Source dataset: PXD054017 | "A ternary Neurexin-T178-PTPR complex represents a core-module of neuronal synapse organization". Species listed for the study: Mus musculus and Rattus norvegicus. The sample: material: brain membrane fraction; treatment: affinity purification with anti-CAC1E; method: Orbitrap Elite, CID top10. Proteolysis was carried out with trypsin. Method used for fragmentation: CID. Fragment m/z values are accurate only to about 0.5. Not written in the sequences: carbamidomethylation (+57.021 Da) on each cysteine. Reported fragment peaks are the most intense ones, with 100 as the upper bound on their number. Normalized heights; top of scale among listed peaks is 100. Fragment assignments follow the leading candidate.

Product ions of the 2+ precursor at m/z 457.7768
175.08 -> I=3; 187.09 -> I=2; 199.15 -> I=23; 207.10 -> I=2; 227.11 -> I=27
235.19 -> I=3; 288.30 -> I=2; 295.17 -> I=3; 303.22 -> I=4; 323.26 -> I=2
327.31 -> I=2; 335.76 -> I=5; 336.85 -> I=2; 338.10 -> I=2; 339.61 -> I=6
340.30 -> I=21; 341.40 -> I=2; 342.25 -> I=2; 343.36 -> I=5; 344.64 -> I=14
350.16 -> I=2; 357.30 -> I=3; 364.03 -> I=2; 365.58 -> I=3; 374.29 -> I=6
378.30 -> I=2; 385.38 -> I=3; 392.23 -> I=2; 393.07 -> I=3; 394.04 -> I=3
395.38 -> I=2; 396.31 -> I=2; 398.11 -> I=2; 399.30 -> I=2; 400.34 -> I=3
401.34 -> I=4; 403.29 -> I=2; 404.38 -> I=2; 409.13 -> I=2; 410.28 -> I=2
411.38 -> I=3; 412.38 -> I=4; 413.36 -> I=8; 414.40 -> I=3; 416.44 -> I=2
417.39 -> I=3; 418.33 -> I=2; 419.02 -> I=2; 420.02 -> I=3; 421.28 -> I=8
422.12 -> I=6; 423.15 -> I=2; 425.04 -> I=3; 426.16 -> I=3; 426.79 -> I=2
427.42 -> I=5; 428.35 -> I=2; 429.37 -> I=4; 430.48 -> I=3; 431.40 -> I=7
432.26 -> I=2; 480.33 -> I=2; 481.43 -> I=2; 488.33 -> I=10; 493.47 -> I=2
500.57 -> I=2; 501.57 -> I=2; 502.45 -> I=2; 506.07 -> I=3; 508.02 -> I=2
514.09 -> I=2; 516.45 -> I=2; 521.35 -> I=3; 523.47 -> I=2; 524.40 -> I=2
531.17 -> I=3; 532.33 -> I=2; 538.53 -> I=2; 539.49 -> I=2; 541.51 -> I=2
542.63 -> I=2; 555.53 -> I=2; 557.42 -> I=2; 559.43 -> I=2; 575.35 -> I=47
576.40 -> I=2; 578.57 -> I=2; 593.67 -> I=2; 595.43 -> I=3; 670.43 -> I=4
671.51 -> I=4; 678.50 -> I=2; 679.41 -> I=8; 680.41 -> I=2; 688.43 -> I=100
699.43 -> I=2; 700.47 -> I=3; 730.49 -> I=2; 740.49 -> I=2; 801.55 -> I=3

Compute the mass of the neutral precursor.
Result 913.539 Da; calc: (m/z − 1.00728) × 2.

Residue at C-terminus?
Arginine [R].

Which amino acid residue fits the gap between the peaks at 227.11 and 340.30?
Between the peaks lies a gap of 113.19, matching leucine or isoleucine (L/I), for which the residue mass is 113.08.

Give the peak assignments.
175.08 → y1
303.22 → y2
374.29 → y3
488.33 → y4
575.35 → y5
688.43 → y6
344.64 → y6^2+
801.55 → y7
227.11 → b2
340.30 → b3
427.42 → b4
740.49 → b7
670.43 → y6-H2O
523.47 → b5-H2O
524.40 → b5-NH3
595.43 → b6-NH3
199.15 → a2
576.40 → y5 M+1

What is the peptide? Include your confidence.
  LLLSNAQR - 99%

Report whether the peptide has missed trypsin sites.
It has none.

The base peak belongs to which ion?
You are looking at y6 at m/z 688.43, which corresponds to the last 6 residues (LSNAQR), charge 1+.

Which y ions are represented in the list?
y1, y2, y3, y4, y5, y6 and y7.